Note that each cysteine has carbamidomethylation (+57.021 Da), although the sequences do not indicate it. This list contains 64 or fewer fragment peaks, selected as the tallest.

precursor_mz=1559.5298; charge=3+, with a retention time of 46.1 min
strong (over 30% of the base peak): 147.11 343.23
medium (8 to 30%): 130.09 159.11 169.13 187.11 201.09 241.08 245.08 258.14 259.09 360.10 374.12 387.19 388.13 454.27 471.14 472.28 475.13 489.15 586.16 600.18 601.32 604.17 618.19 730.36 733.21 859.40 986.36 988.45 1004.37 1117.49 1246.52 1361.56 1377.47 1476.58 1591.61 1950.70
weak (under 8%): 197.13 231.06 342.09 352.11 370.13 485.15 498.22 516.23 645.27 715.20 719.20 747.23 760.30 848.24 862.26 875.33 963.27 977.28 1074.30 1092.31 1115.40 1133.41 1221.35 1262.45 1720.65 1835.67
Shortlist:
1. SVAEEEDDEEEDEDDEDEDDEEEDDEDDDEEEEEEEPVK (confidence 0.99)
PTMs: none
Monoisotopic mass: 4675.5664 Da
Precursor mass error: +0.3 ppm
Intensity explained: 82%
Bonds covered: 26 of 38
Source protein: Nucleolin (Ncl, P09405)
Position in protein: 238-276
Observed mass: 4675.568 Da
Peak annotations:
130.09: y1-17
147.11: y1
159.11: a2
169.13: int(PV-28)
187.11: b2
197.13: int(PV)
201.09: int(AE)
231.06: int(DD)
241.08: int(EE-18)
245.08: int(ED)
258.14: b3
259.09: int(EE)
342.09: int(EDD-18)
343.23: y3
360.10: int(EDD)
370.13: int(EEE-18)
374.12: int(EED)
387.19: b4
388.13: int(EEE)
454.27: y4-18
472.28: y4
475.13: int(DEDD)
489.15: int(EEDD)
498.22: b5-18
516.23: b5
601.32: y5
645.27: b6
730.36: y6
760.30: b7
859.40: y7
875.33: b8
986.36: b9-18
988.45: y8
1004.37: b9
1115.40: b10-18
1117.49: y9
1133.41: b10
1246.52: y10
1262.45: b11
1361.56: y11
1377.47: b12
1476.58: y12
1591.61: y13
1720.65: y14
1835.67: y15
1950.70: y16

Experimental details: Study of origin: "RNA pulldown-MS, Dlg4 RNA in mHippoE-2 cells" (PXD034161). Source organism: Mus musculus. Experimental condition: strain: mHippoE-2; material: hippocampal cell line lysate; extract: RNA pulldown, streptavidin-agarose, biotin elution. Proteins were subjected to digestion with trypsin. Spectrometer: Q Exactive HF.